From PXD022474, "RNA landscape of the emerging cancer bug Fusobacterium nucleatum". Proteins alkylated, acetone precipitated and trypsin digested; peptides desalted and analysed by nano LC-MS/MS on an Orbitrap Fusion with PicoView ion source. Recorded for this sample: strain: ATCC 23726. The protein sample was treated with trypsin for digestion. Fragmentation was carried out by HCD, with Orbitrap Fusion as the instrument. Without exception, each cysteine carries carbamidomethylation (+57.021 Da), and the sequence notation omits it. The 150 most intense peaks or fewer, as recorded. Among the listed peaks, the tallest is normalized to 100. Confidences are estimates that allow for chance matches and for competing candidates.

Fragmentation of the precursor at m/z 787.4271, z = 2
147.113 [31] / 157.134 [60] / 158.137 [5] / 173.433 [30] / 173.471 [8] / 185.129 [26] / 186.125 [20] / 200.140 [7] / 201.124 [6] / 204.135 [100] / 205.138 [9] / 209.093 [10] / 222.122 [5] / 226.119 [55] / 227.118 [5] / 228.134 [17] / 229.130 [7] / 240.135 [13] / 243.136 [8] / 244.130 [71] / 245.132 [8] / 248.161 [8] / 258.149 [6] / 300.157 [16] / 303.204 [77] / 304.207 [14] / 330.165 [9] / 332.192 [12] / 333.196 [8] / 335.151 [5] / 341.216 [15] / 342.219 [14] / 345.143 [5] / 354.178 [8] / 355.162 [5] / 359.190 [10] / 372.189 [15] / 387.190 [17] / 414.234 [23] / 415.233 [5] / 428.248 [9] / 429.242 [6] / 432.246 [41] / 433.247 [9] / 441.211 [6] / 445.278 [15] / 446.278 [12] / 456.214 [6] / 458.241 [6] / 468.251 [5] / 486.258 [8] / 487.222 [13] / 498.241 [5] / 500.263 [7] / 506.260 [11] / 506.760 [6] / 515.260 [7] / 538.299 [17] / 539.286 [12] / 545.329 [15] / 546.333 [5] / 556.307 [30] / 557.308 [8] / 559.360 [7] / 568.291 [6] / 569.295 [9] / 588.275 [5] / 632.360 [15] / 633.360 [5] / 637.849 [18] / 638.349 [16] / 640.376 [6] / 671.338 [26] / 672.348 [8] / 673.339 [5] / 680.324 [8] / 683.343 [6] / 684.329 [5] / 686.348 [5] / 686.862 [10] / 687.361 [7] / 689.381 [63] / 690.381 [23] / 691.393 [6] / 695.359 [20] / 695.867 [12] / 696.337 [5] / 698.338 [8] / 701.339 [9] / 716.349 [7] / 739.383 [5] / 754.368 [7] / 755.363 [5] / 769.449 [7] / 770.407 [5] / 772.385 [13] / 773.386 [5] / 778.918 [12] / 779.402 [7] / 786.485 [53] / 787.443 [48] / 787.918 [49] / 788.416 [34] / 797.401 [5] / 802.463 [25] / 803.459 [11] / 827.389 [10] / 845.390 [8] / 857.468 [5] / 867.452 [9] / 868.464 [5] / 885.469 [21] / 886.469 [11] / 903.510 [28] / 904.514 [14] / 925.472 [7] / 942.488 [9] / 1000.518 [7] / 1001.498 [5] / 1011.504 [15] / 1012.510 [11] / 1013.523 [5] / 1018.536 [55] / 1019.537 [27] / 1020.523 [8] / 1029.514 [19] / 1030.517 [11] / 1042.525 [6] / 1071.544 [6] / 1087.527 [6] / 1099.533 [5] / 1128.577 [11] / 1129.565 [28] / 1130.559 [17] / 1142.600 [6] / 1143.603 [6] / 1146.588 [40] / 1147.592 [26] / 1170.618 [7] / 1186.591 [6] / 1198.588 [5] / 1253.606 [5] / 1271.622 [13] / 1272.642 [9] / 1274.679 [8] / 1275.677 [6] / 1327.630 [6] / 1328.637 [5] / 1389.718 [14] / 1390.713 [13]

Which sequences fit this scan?
  AIDKQDTIGSIEVGK | almost certain, 99%

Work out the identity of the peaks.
[(147.113, "y1"), (204.135, "y2"), (303.204, "y3"), (432.246, "y4"), (545.329, "y5"), (632.360, "y6"), (689.381, "y7"), (802.463, "y8"), (903.510, "y9"), (1018.536, "y10"), (1146.588, "y11"), (1274.679, "y12"), (637.849, "y12(2+)"), (1389.718, "y13"), (695.359, "y13(2+)"), (185.129, "b2"), (300.157, "b3"), (428.248, "b4"), (556.307, "b5"), (671.338, "b6"), (772.385, "b7"), (885.469, "b8"), (942.488, "b9"), (1029.514, "b10"), (515.260, "b10(2+)"), (1142.600, "b11"), (1271.622, "b12"), (186.125, "y2-H2O"), (414.234, "y4-H2O"), (1000.518, "y10-H2O"), (1001.498, "y10-NH3"), (1128.577, "y11-H2O"), (1129.565, "y11-NH3"), (686.348, "y13-H2O(2+)"), (686.862, "y13-NH3(2+)"), (538.299, "b5-H2O"), (539.286, "b5-NH3"), (754.368, "b7-H2O"), (867.452, "b8-H2O"), (925.472, "b9-NH3"), (1011.504, "b10-H2O"), (506.260, "b10-H2O(2+)"), (157.134, "a2"), (857.468, "a8"), (778.918, "precursor-NH3(2+)"), (201.124, "internal SI"), (243.136, "internal IE"), (244.130, "internal DK"), (330.165, "internal DTI"), (359.190, "internal TIGS"), (372.189, "internal DKQ"), (387.190, "internal DTIG"), (158.137, "a2+i"), (205.138, "y2+i"), (245.132, "internal DK+i"), (304.207, "y3+i"), (415.233, "y4-H2O+i"), (433.247, "y4+i"), (506.760, "b10-H2O(2+)+i"), (546.333, "y5+i"), (557.308, "b5+i"), (633.360, "y6+i"), (638.349, "y12(2+)+i"), (687.361, "y13-NH3(2+)+i"), (690.381, "y7+i"), (695.867, "y13(2+)+i"), (773.386, "b7+i"), (803.459, "y8+i"), (886.469, "b8+i"), (904.514, "y9+i"), (1012.510, "b10-H2O+i"), (1019.537, "y10+i"), (1030.517, "b10+i"), (1130.559, "y11-NH3+i"), (1143.603, "b11+i"), (1147.592, "y11+i"), (1275.677, "y12+i"), (1390.713, "y13+i")]

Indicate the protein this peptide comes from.
Imidazolonepropionase (hutI, Q8RFG1), residues 362 to 376.

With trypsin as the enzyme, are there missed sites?
1, located after K4.

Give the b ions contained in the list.
b2, b3, b4, b5, b6, b7, b8, b9, b10, b11 and b12.

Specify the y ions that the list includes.
y1, y2, y3, y4, y5, y6, y7, y8, y9, y10, y11, y12 and y13.